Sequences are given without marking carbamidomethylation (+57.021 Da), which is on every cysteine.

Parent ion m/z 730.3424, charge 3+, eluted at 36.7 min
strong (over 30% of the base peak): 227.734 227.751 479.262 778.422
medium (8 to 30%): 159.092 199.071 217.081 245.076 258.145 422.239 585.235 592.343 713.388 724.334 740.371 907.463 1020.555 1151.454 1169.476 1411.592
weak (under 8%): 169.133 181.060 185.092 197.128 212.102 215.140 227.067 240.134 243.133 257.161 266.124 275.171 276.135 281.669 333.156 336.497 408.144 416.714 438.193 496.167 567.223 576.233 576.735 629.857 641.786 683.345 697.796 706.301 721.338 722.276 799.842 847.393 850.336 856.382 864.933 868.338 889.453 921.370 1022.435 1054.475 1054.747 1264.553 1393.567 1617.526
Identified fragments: 275.171 (y2 +QK), 422.239 (y3 +F), 479.262 (y4 +G), 240.134 (y4^2), 592.343 (y5 +L), 778.422 (y6 +W), 907.463 (y7 +E), 1020.555 (y8 +I), 864.933 (y15^2), 245.076 (b2 +ED), 868.338 (b8), 1169.476 (b11 +ATE), 585.235 (b11^2), 641.786 (b12^2 +I), 1411.592 (b13 +E), 706.301 (b13^2), 257.161 (y2-H2O), 258.145 (y2-NH3), 889.453 (y7-H2O), 227.067 (b2-H2O), 722.276 (b7-H2O), 850.336 (b8-H2O), 921.370 (b9-H2O), 1151.454 (b11-H2O), 576.233 (b11-H2O^2), 1264.553 (b12-H2O), 1393.567 (b13-H2O), 697.796 (b13-NH3^2), 217.081 (a2), 724.334 (precursor-H2O^3), 215.140 (internal EI-CO), 243.133 (internal EI), 266.124 (internal HQ), 276.135 (internal FQ), 333.156 (internal GFQ), 159.092 (immonium W), 576.735 (b11-H2O^2 isotope)
Peptide call: EDESAAHQATEIEWLGFQK
ID confidence: 99%
Elemental formula: C96H141N25O34
Monoisotopic mass: 2188.0073 Da
Precursor mass error: -0.9 ppm
Matched intensity: 55%
Backbone bonds with an ion: 10 of 18
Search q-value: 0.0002
Measured neutral mass: 2188.005 Da
Order taken from the database: E1-D2, E3-S4, A5-Q8, A9-E11, Q18-K19

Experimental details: Digestion: trypsin. Fragmented using HCD.